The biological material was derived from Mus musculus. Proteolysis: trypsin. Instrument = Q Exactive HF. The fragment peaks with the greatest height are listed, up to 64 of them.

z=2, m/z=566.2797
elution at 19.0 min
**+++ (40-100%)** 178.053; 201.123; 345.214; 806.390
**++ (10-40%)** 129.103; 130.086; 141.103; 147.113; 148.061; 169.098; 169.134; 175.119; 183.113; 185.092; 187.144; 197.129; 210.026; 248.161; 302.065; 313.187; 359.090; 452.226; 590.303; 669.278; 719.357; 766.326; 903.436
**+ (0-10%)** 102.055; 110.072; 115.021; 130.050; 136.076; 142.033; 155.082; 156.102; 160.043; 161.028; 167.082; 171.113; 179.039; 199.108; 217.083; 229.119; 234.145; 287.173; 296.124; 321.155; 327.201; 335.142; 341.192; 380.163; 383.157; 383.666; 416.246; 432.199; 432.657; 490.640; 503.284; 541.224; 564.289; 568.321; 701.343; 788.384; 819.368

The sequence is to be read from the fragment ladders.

With a charge of 2+, the precursor at m/z 566.2797 amounts to 1130.545 Da as a neutral molecule.

Series: y; read from: C-terminus; start: water plus a proton (19.018):
y1 147.113: +128.095 = K
y2 248.161: +101.048 = T
y3 345.214: +97.053 = P
y4 416.246: +71.032 = A
y5 503.284: +87.038 = S
y7 719.357: +216.073 = a gap (could be D + T, or E + S, in either order)
y8 806.390: +87.033 = S
y9 903.436: +97.046 = P
Step from the last y ion to MH+: 228.12 = a gap (could be D + L/I, or E + V, in either order)

Combined: [228.12]PS[216.073]SAPTK. These steps give only the mass of each gap.

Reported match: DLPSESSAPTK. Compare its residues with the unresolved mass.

DL accounts for the 228.12 gap (calc. 228.111).
ES accounts for the 216.073 gap (calc. 216.075).
Peptide mass: 1130.546 Da (calculated).

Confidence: 99%
Peaks accounted for:
102.055,imm(E)
129.103,y1-18
130.086,y1-17
141.103,int(AP-28)
147.113,y1
167.082,int(PS-18)
169.098,int(AP)
171.113,int(PT-28)
185.092,int(PS)
199.108,int(PT)
201.123,a2
217.083,int(SE)
229.119,b2
248.161,y2
327.201,y3-18
345.214,y3
416.246,y4
452.226,y9^2
503.284,y5
701.343,y7-18
719.357,y7
788.384,y8-18
806.390,y8
903.436,y9